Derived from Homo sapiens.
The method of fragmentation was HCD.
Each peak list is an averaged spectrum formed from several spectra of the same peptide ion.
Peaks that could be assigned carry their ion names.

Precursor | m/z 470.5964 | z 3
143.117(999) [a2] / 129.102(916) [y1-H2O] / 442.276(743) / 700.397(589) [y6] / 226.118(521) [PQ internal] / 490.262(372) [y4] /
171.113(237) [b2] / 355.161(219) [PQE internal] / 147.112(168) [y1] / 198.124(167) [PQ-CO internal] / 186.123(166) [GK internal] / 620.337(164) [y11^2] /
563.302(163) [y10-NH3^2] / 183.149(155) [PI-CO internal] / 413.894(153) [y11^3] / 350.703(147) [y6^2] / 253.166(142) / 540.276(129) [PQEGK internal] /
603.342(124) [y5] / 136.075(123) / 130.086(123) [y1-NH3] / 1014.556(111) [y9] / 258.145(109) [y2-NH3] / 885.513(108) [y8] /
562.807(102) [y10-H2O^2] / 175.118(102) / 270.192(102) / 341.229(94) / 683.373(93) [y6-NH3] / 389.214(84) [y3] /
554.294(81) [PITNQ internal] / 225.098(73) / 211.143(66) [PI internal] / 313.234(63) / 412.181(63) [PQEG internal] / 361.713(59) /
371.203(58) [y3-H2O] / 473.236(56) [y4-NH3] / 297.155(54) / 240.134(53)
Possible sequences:
  AVPQEGKPITNQK - firm
Molecular formula: C61H104N18O20
Monoisotopic mass: 1408.7674 Da
Explained intensity: 80%
Cleavages seen: 8 of 12
Taxon: Homo sapiens
Order taken from the database: A1-V2, P3-Q4, G6-K7, N11-Q12